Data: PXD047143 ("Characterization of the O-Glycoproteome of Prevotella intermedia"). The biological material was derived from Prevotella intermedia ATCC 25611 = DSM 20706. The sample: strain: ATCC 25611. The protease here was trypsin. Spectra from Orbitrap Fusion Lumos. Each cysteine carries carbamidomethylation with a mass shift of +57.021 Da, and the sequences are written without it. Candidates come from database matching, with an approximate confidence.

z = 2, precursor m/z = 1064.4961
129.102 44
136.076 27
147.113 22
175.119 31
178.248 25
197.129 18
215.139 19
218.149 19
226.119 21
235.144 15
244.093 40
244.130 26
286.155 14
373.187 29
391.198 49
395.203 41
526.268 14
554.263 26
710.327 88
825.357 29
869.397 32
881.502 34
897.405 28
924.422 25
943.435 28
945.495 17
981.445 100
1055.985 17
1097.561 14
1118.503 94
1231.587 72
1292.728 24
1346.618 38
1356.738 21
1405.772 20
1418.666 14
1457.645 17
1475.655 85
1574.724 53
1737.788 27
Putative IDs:
  DKFYVEDIHGVDWEGYR [very strong, 99%]
Formula: C98H134N24O30 | Measured neutral mass: 2126.978 Da | Order not fixed by the main ion series: D1-K2, W13-E14, G15-Y16
Labelled peaks: 136.076 (immonium Y) | 175.119 (y1+) | 226.119 (b2-H2O+) | 244.130 (b2+) | 373.187 (b3-H2O+) | 391.198 (b3+) | 395.203 (y3+) | 526.268 (a4+) | 554.263 (b4+) | 710.327 (y5+) | 825.357 (y6+) | 869.397 (y14++) | 897.405 (b7+) | 924.422 (y7+) | 981.445 (y8+) | 1055.985 (parent-NH3++) | 1118.503 (y9+) | 1231.587 (y10+) | 1346.618 (y11+) | 1418.666 (b12+) | 1457.645 (y12-H2O+) | 1475.655 (y12+) | 1574.724 (y13+) | 1737.788 (y14+)